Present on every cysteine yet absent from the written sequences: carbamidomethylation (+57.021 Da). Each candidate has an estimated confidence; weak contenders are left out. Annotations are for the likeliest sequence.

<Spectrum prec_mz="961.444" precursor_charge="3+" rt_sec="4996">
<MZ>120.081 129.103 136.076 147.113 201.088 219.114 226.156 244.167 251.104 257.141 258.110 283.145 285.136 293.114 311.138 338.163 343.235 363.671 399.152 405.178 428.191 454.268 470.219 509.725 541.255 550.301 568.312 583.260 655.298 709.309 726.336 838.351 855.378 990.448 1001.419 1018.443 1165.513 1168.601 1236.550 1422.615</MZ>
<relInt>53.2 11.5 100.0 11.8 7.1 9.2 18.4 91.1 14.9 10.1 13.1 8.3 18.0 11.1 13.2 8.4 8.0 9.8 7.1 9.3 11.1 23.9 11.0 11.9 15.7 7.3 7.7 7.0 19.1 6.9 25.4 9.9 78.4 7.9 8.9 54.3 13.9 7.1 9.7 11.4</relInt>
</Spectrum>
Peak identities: {"imm F": 120.081, "y1-H2O": 129.103, "imm Y": 136.076, "y1": 147.113, "internal AE": 201.088, "internal FA": 219.114, "y2-H2O": 226.156, "y2": 244.167, "a2": 257.141, "internal AAD": 258.110, "internal YF-CO": 283.145, "b2": 285.136, "internal EY": 293.114, "internal YF": 311.138, "b3-H2O": 338.163, "y3": 343.235, "b7++": 363.671, "internal SAEQ[-17.0265]": 399.152, "internal FAAD": 405.178, "b8++": 428.191, "y4-H2O": 454.268, "b4": 470.219, "b9++": 509.725, "b5": 541.255, "y5-H2O": 568.312, "b10++": 583.260, "b6": 655.298, "b7-NH3": 709.309, "b7": 726.336, "b8-NH3": 838.351, "b8": 855.378, "a9": 990.448, "b18++": 1001.419, "b9": 1018.443, "b10": 1165.513, "b11": 1236.550, "b13": 1422.615}
Matches:
1) HFANANAEYFAADYESAEQ[-17.0265]ALNEVPK, 0.35
2) HFANANAEYFAADYESAEQALN[-17.0265]EVPK, 0.30
3) other, 0.35
Measured neutral mass: 2881.310 Da

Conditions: Enzyme used for proteolysis: trypsin. How were the spectra acquired? On Orbitrap Fusion Lumos, using HCD.